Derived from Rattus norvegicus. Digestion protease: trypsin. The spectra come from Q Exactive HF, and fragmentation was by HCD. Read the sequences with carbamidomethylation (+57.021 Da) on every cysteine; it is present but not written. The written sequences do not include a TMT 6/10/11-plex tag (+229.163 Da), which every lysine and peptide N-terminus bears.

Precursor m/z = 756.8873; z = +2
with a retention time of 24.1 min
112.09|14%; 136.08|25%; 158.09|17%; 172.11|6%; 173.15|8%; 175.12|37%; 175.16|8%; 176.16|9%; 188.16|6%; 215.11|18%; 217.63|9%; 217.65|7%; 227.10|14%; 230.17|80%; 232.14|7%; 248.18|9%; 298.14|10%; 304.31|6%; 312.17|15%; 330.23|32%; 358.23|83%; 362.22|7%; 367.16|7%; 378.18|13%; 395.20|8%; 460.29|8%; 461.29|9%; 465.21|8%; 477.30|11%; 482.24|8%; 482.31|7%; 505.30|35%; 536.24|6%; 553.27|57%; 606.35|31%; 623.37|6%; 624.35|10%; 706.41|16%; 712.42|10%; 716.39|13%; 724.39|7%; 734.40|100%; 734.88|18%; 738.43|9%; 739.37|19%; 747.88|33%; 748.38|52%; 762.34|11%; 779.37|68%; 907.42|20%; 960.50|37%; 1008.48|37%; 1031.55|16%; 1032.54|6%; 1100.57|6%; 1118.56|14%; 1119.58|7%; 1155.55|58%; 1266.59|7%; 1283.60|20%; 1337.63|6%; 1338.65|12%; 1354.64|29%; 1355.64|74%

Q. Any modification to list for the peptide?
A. Modifications to report: none.

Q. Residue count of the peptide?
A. The peptide is 11 residues long.

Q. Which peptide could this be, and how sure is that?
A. QFTQPEASYGR (confidence 99%)

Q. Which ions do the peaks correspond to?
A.
112.09,R-NH3 immonium
136.08,Y immonium
158.09,y(1)-NH3
175.12,y(1)
215.11,y(2)-NH3
227.10,internal-PE
230.17,whole tag
232.14,y(2)
298.14,internal-PEA
330.23,a(1)
358.23,b(1)
378.18,y(3)-NH3
395.20,y(3)
465.21,y(4)-NH3
477.30,a(2)
482.24,y(4)
505.30,b(2)
553.27,y(5)
606.35,b(3)
706.41,a(4)
716.39,b(4)-H2O
734.40,b(4)
747.88,precursor-H2O^2
748.38,precursor-NH3^2
762.34,y(7)-NH3
779.37,y(7)
907.42,y(8)
960.50,b(6)
1008.48,y(9)
1031.55,b(7)
1100.57,b(8)-H2O
1118.56,b(8)
1155.55,y(10)
1338.65,b(10)

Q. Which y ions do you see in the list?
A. y1, y2, y3, y4, y5, y7, y8, y9 and y10.

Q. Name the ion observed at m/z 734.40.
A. The peak at m/z 734.40 is the ion b(4), which here means the first 4 residues (QFTQ), charge 1+.

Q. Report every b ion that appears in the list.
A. b1, b2, b3, b4, b6, b7, b8 and b10.